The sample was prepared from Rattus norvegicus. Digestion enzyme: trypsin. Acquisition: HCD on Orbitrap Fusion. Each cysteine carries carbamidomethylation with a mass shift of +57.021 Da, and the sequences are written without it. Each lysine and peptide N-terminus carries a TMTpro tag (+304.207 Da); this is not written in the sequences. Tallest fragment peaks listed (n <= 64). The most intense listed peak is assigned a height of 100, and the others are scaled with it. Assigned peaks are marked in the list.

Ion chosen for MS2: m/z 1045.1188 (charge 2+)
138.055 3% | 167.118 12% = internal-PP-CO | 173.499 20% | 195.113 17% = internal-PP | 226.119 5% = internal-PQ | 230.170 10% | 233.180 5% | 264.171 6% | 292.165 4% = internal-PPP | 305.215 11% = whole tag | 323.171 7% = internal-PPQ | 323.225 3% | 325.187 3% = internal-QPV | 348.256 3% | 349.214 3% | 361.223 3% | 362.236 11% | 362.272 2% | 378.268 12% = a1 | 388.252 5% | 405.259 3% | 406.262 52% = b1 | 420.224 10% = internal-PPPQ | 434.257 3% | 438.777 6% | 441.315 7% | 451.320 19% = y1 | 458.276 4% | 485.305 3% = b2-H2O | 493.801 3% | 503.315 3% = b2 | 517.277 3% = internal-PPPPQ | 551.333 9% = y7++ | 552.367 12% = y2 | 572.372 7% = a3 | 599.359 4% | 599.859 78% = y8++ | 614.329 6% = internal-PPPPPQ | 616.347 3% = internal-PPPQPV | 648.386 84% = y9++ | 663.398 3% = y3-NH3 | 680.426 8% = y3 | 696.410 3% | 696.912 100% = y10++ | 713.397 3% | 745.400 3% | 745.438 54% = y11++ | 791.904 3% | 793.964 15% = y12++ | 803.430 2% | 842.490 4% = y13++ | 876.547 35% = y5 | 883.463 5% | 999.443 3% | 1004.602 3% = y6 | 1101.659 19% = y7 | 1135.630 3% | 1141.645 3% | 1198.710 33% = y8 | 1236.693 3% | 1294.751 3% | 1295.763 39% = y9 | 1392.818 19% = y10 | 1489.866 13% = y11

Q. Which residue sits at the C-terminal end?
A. That is lysine (K).

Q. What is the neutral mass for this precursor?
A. The expression (m/z − 1.00728) × 2 evaluates to 2088.223 Da.

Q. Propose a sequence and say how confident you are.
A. TPPPPPPPQPVQTK, almost certain